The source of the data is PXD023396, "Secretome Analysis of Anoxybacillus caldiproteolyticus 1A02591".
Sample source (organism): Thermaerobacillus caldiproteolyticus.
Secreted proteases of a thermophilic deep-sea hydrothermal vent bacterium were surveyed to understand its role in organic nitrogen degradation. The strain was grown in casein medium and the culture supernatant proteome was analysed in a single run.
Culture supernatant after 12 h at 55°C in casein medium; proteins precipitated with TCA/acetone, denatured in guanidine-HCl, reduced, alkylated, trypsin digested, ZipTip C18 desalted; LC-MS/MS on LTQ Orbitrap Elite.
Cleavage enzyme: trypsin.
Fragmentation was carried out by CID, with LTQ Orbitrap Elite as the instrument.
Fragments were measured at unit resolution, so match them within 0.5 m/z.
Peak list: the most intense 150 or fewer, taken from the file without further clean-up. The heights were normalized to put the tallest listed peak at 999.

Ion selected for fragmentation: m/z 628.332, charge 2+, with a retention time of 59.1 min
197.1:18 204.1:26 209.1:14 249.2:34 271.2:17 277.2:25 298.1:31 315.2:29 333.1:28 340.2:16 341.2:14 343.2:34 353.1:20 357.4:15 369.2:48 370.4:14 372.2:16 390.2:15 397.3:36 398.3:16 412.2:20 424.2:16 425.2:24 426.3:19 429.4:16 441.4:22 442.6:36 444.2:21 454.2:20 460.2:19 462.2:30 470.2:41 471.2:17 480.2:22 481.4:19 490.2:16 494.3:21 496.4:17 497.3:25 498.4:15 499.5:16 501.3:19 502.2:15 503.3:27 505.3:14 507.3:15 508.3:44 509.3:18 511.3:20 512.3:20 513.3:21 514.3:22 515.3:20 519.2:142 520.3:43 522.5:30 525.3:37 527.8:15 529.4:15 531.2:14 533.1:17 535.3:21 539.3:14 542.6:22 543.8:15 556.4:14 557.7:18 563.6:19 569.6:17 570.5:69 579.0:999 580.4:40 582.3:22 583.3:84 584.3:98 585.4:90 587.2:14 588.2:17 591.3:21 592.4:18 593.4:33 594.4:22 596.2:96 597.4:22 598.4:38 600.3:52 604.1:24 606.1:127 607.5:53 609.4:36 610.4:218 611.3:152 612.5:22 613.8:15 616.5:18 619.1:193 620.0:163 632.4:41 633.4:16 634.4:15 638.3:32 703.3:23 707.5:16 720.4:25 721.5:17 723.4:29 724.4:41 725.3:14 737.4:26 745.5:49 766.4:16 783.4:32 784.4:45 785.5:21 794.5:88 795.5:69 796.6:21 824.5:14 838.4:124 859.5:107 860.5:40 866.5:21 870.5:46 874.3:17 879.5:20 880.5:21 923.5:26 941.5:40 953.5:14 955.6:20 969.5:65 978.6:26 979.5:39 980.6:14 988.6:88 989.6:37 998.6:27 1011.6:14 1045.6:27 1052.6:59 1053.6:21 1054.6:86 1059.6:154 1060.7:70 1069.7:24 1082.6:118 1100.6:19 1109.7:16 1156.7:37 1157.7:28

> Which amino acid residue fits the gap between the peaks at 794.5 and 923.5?
The two peaks differ by 129.0; this matches glutamate (E), residue mass 129.0.

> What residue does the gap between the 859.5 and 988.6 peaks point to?
Observed difference: 129.1. Matching residue: glutamate (E). Residue mass: 129.0.

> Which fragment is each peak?
397.3 is b4, 444.2 is y4-H2O, 462.2 is y4, 494.3 is b5-NH3, 511.3 is b5, 519.2 is y5, 520.3 is y5 isotope, 579.0 is y11++, 632.4 is y6, 633.4 is y6 isotope, 737.4 is b7, 745.5 is y7, 794.5 is b8, 859.5 is y8, 860.5 is y8 isotope, 923.5 is b9, 988.6 is y9, 989.6 is y9 isotope, 1052.6 is b10, 1053.6 is b10 isotope, 1059.6 is y10, 1060.7 is y10 isotope, 1156.7 is y11, 1157.7 is y11 isotope

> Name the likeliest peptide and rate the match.
VPAENLLGEEGK (near certain, 99%)

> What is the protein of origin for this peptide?
Acyl-[acyl-carrier-protein] dehydrogenase MbtN (HNR31_003426, A0A7W0C004), residues 221 to 232.